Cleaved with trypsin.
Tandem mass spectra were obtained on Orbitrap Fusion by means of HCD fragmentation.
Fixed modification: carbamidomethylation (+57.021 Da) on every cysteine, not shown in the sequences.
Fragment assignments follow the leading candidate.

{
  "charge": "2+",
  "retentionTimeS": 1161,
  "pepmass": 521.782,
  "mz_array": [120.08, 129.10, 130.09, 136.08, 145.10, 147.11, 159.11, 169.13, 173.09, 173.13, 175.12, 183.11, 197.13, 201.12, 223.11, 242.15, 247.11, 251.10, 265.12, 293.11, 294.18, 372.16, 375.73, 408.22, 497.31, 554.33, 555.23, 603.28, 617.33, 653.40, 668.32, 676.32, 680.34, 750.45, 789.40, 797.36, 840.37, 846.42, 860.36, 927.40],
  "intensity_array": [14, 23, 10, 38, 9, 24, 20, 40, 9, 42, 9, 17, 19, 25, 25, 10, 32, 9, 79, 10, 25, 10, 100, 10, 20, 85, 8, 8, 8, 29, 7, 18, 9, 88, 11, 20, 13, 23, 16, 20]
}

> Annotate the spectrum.
147.11 is y1+, 497.31 is y5+, 554.33 is y6+, 653.40 is y7+, 750.45 is y8+, 375.73 is y8++, 293.11 is b2+, 129.10 is y1-H2O+, 130.09 is y1-NH3+, 372.16 is b3-H2O+, 265.12 is a2+, 169.13 is int. PV-CO, 197.13 is int. PV, 408.22 is int. PVGPG, 136.08 is imm Y

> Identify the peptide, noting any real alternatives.
EYPVGPGPVK
Estimated confidence: 99%
Lower-ranked matches: n/a

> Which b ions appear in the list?
b2.

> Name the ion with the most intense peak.
m/z 375.73 is assigned as y8++, that is, the last 8 residues (PVGPGPVK), charge 2+.

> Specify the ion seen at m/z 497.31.
Ion: y5+. m/z: 497.31. Corresponds to the last 5 residues (PGPVK), charge 1+.